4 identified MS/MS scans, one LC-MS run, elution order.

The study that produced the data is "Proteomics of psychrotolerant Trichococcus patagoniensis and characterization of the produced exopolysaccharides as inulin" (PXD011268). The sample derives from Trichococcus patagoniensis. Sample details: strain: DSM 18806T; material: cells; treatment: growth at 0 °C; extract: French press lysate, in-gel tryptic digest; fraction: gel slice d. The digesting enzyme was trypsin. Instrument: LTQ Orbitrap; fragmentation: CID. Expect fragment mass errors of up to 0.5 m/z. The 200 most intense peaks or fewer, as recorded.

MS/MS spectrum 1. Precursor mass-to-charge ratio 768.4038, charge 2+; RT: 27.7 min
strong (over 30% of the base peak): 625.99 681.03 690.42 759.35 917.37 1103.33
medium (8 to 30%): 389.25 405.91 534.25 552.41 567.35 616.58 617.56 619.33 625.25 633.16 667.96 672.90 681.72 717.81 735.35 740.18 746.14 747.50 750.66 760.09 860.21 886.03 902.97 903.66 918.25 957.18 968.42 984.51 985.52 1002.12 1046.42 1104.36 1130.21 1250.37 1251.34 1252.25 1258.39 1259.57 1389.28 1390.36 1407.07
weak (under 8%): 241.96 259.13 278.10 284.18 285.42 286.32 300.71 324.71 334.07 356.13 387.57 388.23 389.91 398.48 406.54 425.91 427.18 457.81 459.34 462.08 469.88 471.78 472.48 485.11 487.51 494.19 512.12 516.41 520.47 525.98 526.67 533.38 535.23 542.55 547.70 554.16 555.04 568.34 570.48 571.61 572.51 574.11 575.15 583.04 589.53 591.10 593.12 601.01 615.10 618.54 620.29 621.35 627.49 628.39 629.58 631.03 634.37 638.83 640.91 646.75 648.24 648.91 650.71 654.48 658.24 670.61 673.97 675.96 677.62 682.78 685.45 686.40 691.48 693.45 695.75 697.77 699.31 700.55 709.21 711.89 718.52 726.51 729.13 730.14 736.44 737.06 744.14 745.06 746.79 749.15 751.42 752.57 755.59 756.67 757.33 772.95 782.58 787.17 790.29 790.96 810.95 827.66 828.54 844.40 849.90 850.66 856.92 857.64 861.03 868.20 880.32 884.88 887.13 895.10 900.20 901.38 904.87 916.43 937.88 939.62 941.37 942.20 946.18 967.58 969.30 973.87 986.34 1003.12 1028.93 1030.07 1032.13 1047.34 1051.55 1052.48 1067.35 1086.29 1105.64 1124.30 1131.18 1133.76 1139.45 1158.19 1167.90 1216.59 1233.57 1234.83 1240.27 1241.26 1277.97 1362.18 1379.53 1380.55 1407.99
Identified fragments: 405.91 [y3 +QMK], 534.25 [y4 +K], 633.16 [y5 +V], 746.14 [y6 +I], 860.21 [y7 +N], 917.37 [y8 +G], 1046.42 [y9 +E], 1103.33 [y10 +G], 552.41 [y10^2+], 1250.37 [y11 +F], 625.99 [y11^2+], 1379.53 [y12 +E], 690.42 [y12^2+], 1002.12 [b10], 1130.21 [b11 +K], 1258.39 [b12 +Q], 1389.28 [b13 +M], 681.03 [y12-H2O^2+], 601.01 [b6-H2O], 886.03 [b9-NH3], 759.35 [precursor-H2O^2+], 535.23 [y4 13C], 861.03 [y7 13C], 887.13 [b9-NH3 13C], 918.25 [y8 13C], 1003.12 [b10 13C], 1047.34 [y9 13C], 1104.36 [y10 13C], 1131.18 [b11 13C], 1259.57 [b12 13C], 1390.36 [b13 13C]
Top hit: GVEFGEGNIVKQMK [99%]
Elemental formula: C67H110N18O21S
Bond coverage: 12 of 13
Protein's organism: Trichococcus patagoniensis
Neutral mass: 1534.793 Da

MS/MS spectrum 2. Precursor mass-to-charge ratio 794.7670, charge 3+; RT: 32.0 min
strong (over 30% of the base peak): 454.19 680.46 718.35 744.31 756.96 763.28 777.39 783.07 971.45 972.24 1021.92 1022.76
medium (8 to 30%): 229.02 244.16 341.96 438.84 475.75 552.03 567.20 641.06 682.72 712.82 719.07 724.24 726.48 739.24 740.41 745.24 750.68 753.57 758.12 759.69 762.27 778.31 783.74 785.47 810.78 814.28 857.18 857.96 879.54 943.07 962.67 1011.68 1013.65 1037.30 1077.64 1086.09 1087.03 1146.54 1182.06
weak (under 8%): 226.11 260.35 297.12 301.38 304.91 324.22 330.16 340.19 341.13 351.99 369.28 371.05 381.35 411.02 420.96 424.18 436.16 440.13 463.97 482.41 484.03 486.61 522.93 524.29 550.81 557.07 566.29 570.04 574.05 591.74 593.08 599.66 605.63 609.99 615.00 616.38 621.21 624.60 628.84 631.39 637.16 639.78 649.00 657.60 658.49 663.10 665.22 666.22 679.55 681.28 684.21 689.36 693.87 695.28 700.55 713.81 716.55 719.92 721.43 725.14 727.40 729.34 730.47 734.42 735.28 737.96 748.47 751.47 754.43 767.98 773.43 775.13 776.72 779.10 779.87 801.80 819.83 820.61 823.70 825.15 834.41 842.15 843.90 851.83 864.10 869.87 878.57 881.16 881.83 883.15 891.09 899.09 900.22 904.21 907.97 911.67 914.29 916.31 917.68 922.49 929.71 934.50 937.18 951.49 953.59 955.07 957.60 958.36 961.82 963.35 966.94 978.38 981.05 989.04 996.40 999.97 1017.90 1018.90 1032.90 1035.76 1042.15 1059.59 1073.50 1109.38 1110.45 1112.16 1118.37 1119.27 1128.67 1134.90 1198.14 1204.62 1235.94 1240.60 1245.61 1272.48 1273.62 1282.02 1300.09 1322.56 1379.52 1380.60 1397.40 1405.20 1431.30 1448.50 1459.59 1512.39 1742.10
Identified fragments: 744.31 [y7], 814.28 [y15^2+], 943.07 [y17^2+ +EE], 971.45 [y18^2+ +G], 1021.92 [y19^2+ +T], 1086.09 [y20^2+ +Q], 756.96 [y21^3+ +P], 340.19 [b3 +NPQ], 1110.45 [b10], 763.28 [b14^2+], 726.48 [y7-H2O], 962.67 [y18-H2O^2+], 739.24 [b7-NH3], 745.24 [y7 13C]
Top hit: NPQTGEEIQIEASKIPAFKPGK [99%]
Elemental formula: C106H172N28O34
Bond coverage: 9 of 21
Protein's organism: Trichococcus patagoniensis
Neutral mass: 2381.279 Da

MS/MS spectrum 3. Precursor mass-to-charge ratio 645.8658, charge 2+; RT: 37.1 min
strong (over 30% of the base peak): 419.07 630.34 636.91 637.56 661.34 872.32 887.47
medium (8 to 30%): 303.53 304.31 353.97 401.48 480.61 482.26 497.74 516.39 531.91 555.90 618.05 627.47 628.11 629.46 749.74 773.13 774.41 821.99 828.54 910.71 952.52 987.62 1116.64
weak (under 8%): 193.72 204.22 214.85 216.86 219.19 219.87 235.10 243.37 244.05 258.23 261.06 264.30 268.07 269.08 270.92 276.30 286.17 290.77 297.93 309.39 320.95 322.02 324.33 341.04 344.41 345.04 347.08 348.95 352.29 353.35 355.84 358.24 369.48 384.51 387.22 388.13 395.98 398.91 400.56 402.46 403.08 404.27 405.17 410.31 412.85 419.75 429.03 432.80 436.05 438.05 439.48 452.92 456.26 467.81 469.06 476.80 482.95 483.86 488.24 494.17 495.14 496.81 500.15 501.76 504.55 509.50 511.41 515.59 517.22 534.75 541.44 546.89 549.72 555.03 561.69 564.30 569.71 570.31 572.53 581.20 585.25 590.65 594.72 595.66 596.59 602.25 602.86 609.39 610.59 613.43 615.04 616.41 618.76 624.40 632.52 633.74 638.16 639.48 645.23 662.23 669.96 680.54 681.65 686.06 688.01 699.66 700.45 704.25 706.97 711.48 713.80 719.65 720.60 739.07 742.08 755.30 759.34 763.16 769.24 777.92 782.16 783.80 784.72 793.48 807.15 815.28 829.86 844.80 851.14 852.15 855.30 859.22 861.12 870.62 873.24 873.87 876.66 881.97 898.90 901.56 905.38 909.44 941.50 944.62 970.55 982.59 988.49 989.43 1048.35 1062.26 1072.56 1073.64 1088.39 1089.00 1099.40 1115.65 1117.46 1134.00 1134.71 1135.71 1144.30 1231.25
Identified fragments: 630.34 [y5], 759.34 [y6 +E], 872.32 [y7 +I], 987.62 [y8 +D], 419.07 [b3 +RFD], 661.34 [b5 +IE], 774.41 [b6 +L], 887.47 [b7 +L], 1116.64 [b9 +TQ], 636.91 [precursor-H2O^2+], 662.23 [b5 13C], 873.24 [y7 13C], 1117.46 [b9 13C]
Top hit: RFDIELLTQR [99%]
Elemental formula: C57H95N17O17
Bond coverage: 7 of 9
Protein's organism: Trichococcus patagoniensis
Neutral mass: 1289.717 Da

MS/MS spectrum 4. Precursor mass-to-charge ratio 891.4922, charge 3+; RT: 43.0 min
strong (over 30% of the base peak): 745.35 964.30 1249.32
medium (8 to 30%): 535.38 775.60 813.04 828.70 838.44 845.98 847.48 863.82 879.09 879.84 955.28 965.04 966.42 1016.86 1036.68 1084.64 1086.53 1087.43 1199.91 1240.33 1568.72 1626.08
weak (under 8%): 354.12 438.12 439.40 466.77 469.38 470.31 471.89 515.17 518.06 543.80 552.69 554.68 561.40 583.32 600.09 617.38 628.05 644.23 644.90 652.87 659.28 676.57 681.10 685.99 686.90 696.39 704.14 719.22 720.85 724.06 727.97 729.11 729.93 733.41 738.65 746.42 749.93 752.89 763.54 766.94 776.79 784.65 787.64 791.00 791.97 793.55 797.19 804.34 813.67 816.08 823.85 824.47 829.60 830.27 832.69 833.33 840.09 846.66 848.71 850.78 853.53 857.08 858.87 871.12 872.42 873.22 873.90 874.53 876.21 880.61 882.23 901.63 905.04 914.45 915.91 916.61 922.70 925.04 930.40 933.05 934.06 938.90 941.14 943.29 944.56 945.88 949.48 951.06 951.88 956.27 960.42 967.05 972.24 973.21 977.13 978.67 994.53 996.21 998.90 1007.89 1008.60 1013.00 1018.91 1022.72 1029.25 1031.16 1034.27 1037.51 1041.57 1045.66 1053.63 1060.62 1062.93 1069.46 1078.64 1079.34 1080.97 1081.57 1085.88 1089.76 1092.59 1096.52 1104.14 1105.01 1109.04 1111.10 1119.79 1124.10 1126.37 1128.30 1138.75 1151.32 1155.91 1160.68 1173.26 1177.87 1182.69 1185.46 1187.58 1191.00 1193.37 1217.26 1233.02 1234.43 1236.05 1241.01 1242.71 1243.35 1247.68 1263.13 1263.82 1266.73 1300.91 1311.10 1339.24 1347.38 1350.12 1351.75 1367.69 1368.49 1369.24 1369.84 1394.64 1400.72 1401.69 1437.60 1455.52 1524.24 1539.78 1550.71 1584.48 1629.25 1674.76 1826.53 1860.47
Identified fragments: 745.35 [y6], 1016.86 [y19^2+], 583.32 [b6], 824.47 [b9 +GIA], 1568.72 [b16], 964.30 [b20^2+], 1199.91 [b24^2+], 1249.32 [b25^2+ +V], 1086.53 [y10-H2O], 1087.43 [y10-NH3], 1036.68 [y20-H2O^2+], 955.28 [b20-H2O^2+], 535.38 [y4 or y15-NH3^3+], 746.42 [y6 13C]
Top hit: AVVELAGIADITSKSLGSNTPINM(+15.99)VR [99%]
Elemental formula: C114H198N32O39S
Bond coverage: 7 of 25
Protein's organism: Trichococcus patagoniensis
Neutral mass: 2671.455 Da